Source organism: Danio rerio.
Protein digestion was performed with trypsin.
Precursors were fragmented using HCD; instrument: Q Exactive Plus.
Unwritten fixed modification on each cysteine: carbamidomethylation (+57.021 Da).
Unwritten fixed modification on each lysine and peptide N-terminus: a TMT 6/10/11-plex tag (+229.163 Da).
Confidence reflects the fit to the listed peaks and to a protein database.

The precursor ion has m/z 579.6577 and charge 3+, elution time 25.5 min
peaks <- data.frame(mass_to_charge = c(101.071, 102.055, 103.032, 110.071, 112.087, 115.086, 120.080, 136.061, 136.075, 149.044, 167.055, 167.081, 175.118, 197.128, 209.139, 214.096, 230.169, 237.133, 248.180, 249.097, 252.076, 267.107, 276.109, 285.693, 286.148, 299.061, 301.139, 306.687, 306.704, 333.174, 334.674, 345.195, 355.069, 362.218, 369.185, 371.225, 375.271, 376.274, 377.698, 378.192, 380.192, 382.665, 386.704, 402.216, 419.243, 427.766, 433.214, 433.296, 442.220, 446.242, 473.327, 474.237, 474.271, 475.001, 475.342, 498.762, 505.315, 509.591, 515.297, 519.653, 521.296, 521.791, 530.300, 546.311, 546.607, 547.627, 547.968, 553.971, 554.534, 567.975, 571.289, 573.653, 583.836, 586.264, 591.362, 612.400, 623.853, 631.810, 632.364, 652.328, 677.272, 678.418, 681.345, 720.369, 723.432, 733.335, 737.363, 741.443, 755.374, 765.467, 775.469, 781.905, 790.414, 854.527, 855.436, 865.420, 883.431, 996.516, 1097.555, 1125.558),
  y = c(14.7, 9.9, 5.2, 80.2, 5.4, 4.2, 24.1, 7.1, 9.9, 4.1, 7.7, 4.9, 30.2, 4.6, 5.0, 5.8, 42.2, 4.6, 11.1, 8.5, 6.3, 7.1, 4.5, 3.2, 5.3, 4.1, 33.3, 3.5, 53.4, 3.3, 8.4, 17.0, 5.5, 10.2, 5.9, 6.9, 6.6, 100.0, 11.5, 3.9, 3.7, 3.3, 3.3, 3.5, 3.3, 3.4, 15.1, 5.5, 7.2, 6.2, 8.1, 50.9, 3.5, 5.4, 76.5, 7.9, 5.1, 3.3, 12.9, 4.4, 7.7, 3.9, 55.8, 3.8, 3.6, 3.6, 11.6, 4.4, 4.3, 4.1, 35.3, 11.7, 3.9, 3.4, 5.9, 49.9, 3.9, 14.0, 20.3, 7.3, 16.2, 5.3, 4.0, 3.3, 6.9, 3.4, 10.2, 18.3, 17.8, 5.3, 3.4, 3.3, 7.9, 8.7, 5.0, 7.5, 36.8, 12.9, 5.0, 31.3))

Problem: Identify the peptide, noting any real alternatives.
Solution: DEPPSQLEHVK (0.99)

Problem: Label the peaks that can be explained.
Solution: 101.071 -> imm. Q; 102.055 -> imm. E; 110.071 -> imm. H; 209.139 -> int. HV-CO; 230.169 -> tag ion; 237.133 -> int. HV; 249.097 -> int. EH-H2O; 267.107 -> int. EH; 306.704 -> y3^2; 345.195 -> b1; 362.218 -> y4-H2O^2; 371.225 -> y4^2; 376.274 -> y1; 380.192 -> int. LEH; 427.766 -> y5^2; 446.242 -> a2; 474.237 -> b2; 475.342 -> y2; 571.289 -> b3; 573.653 -> precursor-H2O^3; 583.836 -> y8^2; 612.400 -> y3; 623.853 -> y9-NH3^2; 631.810 -> b9^2; 632.364 -> y9^2; 652.328 -> int. PPSQLE; 681.345 -> b10^2; 723.432 -> y4-H2O; 737.363 -> b5-H2O; 741.443 -> y4; 755.374 -> b5; 854.527 -> y5; 855.436 -> a6; 865.420 -> b6-H2O; 883.431 -> b6; 996.516 -> b7; 1125.558 -> b8

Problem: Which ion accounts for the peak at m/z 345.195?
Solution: m/z 345.195 is b1: the first residue (D), charge 1+.

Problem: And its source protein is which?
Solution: Apolipoprotein A-Ib (apoa1b, A0A0R4IKF0), residues 23 to 33.

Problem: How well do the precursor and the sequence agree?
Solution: From the calculated m/z, 579.6576, an error of +0.1 ppm follows.

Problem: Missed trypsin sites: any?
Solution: Missed cleavages: none.